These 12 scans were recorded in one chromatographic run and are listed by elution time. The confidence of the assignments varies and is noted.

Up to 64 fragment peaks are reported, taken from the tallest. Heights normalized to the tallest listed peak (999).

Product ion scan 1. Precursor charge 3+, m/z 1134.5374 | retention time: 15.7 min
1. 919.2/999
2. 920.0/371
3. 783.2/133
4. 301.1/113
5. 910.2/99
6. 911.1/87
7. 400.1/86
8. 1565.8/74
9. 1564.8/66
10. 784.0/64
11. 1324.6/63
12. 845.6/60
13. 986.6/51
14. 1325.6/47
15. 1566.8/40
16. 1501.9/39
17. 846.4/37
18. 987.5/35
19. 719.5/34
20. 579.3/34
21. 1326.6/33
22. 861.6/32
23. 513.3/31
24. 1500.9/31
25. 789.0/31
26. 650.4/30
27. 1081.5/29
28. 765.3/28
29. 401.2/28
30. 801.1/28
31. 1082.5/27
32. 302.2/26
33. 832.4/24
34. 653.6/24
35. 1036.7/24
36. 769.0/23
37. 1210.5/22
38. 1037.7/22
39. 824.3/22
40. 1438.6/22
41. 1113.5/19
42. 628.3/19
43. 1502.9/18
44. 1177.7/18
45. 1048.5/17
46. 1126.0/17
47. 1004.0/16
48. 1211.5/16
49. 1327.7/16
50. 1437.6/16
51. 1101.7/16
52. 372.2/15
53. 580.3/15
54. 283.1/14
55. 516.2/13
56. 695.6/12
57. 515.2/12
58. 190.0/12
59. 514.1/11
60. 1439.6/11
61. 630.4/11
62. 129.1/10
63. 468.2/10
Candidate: not identified

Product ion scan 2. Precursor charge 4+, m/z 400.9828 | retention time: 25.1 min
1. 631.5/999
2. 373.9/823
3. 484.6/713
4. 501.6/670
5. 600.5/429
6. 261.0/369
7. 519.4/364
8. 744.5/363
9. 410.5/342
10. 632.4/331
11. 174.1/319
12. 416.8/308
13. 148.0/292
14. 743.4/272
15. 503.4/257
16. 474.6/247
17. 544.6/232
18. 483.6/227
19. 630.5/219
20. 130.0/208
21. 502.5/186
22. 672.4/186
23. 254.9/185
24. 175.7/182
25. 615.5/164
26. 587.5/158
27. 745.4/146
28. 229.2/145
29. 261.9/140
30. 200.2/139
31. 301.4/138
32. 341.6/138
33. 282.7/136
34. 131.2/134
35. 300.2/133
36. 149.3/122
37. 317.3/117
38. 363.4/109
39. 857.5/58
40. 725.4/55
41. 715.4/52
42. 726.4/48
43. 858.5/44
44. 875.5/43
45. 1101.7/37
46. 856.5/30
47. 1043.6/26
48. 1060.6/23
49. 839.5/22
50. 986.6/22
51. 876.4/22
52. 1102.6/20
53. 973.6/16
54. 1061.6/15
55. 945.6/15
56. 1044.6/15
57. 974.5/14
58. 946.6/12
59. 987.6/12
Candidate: LAGEKDELLSQIRK via the M+1 peak (prob. 0.90)
Calculated monoisotopic mass: 1598.8992 Da | Backbone bonds with an ion: 7 of 13
Peaks accounted for: {"544.6": "y4", "631.5": "y5", "744.5": "y6", "857.5": "y7", "986.6": "y8", "1101.7": "y9", "615.5": "y10^2", "743.4": "b7", "856.5": "b8", "725.4": "b7-H2O", "363.4": "b7-H2O^2", "632.4": "y5+i", "745.4": "y6+i", "987.6": "y8+i", "1102.6": "y9+i"}

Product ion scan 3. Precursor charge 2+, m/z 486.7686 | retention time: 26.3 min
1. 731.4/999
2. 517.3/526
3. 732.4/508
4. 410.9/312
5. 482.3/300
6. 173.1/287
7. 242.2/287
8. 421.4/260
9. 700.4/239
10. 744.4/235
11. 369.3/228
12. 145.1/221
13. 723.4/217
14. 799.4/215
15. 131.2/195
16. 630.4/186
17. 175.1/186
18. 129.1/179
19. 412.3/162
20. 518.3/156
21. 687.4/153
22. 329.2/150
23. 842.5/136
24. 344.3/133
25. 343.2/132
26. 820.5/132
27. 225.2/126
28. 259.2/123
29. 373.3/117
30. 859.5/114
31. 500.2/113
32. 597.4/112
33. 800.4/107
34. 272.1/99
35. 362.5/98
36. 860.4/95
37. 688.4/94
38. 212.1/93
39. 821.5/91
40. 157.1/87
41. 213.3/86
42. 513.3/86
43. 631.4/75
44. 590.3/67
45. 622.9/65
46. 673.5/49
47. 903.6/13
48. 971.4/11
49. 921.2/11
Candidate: IQTLPNMR (prob. 0.95)
Calculated monoisotopic mass: 971.5222 Da | Backbone bonds with an ion: 5 of 7
Peaks accounted for: {"175.1": "y1", "517.3": "y4", "259.2": "y4^2", "630.4": "y5", "731.4": "y6", "859.5": "y7", "242.2": "b2", "343.2": "b3", "157.1": "y1-H2O", "500.2": "y4-NH3", "225.2": "b2-NH3", "518.3": "y4+i", "631.4": "y5+i", "732.4": "y6+i"}

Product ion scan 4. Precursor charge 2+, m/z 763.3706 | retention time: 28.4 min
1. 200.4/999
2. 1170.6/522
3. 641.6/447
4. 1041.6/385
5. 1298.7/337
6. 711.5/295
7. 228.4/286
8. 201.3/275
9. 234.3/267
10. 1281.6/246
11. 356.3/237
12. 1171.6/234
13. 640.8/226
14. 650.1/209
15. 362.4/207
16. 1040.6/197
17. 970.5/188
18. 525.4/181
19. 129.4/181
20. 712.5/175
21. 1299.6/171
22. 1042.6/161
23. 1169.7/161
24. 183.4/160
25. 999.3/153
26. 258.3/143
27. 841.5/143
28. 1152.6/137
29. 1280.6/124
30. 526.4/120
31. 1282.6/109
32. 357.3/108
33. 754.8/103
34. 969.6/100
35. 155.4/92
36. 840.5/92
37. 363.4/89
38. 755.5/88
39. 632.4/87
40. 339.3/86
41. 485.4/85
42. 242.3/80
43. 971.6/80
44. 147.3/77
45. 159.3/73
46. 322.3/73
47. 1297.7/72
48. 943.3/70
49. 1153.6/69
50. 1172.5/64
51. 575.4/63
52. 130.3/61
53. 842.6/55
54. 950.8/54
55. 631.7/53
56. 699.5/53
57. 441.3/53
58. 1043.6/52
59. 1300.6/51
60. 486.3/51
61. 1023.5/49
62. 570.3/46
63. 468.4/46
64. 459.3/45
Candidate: unassigned

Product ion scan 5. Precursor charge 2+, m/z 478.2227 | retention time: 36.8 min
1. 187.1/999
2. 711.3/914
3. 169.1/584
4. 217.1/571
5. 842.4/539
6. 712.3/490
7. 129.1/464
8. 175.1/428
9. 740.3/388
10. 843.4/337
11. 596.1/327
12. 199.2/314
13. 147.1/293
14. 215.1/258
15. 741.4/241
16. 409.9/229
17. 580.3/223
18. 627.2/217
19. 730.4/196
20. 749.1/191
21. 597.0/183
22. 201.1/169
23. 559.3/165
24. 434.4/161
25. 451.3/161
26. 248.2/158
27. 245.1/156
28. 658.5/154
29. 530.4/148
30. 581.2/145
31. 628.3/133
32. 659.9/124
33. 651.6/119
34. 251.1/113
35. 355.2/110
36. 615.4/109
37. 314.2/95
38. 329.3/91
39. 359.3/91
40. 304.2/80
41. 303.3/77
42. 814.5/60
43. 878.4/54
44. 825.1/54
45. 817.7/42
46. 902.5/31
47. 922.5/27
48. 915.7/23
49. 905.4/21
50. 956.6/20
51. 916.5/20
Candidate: IMMEFER (prob. 0.98)
Calculated monoisotopic mass: 954.4303 Da | Backbone bonds with an ion: 6 of 6 | Species: Mus musculus
Peaks accounted for: {"175.1": "y1", "304.2": "y2", "451.3": "y3", "580.3": "y4", "711.3": "y5", "842.4": "y6", "245.1": "b2", "217.1": "a2", "712.3": "y5+i", "843.4": "y6+i"}

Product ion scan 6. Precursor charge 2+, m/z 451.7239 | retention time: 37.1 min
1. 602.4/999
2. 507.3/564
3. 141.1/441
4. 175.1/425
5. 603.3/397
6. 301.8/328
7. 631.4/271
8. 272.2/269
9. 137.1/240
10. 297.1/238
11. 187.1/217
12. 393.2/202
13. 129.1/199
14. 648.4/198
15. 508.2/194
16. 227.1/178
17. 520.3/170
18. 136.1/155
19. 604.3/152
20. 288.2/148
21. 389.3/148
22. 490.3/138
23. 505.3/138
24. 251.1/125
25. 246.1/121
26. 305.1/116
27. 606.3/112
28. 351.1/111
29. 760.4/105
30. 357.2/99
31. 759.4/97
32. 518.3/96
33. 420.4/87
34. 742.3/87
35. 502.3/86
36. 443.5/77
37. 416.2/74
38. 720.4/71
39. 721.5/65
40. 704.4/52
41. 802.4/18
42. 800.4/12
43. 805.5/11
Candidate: none found

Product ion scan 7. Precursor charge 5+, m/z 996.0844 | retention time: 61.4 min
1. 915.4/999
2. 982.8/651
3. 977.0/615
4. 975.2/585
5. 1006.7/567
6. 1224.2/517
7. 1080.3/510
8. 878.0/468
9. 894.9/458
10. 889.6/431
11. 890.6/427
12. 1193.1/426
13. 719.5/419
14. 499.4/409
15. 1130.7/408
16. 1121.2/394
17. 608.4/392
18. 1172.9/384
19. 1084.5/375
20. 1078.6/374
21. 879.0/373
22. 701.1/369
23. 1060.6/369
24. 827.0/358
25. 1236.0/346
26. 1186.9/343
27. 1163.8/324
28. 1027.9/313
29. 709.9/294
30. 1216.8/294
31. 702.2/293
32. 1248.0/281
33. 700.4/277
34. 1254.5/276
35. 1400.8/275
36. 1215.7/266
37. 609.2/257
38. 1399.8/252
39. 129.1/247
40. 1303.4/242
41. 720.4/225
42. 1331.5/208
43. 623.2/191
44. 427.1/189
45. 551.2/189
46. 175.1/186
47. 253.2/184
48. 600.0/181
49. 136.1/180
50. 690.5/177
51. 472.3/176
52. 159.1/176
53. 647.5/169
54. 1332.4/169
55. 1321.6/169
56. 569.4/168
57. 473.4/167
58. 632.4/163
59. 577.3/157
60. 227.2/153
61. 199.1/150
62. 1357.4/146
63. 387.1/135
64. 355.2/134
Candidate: no peptide assigned

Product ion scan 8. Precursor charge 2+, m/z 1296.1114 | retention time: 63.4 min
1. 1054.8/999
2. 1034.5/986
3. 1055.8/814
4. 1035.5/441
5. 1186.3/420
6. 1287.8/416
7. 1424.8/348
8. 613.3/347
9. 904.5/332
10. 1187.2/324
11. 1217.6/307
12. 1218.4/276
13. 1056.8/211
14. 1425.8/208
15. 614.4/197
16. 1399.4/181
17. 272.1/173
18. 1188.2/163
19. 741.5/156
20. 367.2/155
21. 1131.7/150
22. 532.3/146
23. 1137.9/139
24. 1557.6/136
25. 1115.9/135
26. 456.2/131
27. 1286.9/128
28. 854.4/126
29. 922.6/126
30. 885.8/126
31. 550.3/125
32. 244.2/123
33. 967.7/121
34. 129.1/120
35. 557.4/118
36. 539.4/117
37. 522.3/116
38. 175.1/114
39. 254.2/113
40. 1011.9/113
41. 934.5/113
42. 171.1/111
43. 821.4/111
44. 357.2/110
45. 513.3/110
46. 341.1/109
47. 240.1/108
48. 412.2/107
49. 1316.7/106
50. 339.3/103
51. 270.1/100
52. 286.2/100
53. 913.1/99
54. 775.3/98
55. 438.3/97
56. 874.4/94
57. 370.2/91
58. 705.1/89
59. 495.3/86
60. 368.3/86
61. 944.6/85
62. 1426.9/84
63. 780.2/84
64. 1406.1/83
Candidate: no peptide assigned

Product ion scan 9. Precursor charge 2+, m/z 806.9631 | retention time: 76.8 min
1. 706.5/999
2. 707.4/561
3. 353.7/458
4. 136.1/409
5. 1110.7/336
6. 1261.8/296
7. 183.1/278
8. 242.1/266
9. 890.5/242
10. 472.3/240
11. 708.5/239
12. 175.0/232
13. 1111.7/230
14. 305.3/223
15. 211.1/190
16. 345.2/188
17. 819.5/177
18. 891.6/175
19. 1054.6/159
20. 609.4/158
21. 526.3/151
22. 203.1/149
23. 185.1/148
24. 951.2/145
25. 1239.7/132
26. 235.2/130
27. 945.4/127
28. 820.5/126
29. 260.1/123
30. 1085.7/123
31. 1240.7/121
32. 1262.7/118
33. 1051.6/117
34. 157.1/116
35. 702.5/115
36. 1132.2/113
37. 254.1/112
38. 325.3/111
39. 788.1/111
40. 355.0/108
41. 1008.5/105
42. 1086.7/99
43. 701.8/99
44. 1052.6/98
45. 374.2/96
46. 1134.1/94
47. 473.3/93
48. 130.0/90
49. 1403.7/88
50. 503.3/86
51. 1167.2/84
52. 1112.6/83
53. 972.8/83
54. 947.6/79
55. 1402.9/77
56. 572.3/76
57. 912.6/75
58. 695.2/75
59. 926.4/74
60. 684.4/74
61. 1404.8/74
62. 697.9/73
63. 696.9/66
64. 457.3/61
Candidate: no peptide assigned

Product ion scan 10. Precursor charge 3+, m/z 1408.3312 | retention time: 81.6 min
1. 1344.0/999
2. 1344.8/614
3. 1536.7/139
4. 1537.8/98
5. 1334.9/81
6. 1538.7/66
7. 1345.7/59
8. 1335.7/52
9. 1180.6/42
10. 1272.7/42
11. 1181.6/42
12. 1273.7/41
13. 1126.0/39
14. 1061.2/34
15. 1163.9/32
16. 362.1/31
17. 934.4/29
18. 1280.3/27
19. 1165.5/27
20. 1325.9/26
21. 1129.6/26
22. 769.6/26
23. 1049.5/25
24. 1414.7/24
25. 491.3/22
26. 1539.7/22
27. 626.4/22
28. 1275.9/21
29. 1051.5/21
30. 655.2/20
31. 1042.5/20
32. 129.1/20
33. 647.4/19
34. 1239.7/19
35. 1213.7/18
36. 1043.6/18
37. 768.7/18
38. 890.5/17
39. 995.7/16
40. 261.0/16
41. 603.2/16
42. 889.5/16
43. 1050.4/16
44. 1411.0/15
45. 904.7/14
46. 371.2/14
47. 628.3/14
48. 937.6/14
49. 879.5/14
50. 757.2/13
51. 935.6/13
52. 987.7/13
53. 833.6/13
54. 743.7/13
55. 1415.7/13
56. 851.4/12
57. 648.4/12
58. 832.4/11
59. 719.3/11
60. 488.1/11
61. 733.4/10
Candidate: unassigned

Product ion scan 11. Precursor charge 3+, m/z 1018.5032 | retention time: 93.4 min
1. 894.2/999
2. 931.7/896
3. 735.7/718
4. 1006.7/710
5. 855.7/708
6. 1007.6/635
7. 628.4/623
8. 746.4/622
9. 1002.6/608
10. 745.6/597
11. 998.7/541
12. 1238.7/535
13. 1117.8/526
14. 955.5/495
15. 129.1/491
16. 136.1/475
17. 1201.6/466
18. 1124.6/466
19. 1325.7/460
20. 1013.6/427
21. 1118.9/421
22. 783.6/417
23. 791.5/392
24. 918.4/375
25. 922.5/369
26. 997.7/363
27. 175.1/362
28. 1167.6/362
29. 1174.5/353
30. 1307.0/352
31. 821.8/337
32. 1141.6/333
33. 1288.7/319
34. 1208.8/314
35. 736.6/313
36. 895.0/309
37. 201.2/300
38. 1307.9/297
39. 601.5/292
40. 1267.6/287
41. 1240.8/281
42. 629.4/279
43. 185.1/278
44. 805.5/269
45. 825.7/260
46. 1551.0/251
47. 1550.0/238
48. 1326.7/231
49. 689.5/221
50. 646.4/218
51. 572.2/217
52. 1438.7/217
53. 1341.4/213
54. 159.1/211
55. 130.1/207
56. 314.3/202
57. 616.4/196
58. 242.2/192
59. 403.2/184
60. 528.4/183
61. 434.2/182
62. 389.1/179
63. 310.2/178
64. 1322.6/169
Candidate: not identified

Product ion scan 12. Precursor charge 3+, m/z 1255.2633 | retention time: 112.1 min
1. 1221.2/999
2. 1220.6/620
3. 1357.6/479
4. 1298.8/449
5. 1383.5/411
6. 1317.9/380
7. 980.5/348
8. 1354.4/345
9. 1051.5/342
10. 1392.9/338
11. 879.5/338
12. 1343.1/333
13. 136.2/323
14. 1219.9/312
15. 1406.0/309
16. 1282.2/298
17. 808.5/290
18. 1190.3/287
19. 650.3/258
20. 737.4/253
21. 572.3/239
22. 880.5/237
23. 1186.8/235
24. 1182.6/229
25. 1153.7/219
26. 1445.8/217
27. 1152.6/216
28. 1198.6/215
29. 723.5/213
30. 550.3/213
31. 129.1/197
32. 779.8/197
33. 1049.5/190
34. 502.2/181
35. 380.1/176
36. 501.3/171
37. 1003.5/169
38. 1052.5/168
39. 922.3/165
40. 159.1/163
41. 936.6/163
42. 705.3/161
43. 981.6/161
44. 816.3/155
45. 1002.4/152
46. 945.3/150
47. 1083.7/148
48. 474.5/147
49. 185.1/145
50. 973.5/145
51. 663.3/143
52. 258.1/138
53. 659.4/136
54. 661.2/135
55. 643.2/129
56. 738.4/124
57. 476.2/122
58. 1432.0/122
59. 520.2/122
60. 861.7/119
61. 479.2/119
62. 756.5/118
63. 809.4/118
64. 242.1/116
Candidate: unassigned

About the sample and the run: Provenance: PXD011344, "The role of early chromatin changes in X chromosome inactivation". The analysed material came from Mus musculus. Conditions of this sample: strain: TX1072 female embryonic stem cell line or derived clone; material: embryonic stem cell nuclear extract; extract: anti-FLAG immunoprecipitation, on-bead digest. Protein digestion was performed with trypsin. MS/MS on Orbitrap Fusion, fragmentation by HCD. MS2 resolution: low (0.5 m/z tolerance).